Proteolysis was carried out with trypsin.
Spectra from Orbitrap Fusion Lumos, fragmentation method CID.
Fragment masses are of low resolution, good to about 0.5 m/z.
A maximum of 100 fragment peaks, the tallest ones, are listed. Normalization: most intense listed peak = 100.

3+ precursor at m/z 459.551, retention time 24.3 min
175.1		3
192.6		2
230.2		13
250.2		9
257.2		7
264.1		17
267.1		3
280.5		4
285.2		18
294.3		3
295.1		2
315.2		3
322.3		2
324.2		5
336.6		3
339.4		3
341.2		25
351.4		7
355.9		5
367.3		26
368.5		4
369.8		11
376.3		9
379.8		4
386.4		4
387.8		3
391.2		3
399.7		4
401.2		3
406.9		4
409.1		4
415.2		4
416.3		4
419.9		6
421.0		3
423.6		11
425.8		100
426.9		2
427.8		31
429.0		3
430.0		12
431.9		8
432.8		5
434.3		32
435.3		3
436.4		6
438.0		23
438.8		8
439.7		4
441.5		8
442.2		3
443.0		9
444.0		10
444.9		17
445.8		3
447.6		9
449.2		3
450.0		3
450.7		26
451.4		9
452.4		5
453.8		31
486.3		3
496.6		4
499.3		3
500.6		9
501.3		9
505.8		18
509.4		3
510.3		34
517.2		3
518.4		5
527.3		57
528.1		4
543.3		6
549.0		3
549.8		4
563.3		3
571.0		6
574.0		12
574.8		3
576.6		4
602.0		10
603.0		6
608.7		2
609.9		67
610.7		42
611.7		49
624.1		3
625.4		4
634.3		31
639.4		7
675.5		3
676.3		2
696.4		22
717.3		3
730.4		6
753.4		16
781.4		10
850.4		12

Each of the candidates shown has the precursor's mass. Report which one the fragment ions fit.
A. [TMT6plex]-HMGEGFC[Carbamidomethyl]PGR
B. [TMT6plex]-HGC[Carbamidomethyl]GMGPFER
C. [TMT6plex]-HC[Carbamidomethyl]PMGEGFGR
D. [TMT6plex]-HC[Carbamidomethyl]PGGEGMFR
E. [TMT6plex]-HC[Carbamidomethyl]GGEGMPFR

Chosen: D ([TMT6plex]-HC[Carbamidomethyl]PGGEGMFR). Count of matched b and y ions: 5 for A, 8 for B, 13 for C, 17 for D and 11 for E.

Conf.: very high, 99%
What each peak is:
- 175.1: y1
- 264.1: b2++
- 341.2: b4++
- 367.3: b1
- 368.5: b1 iso1
- 369.8: b5++
- 425.8: y8++
- 434.3: b6++
- 499.3: a2
- 505.8: y9++
- 510.3: y4
- 527.3: b2
- 528.1: b2 iso1
- 602.0: b9++
- 639.4: y5
- 696.4: y6
- 753.4: y7
- 850.4: y8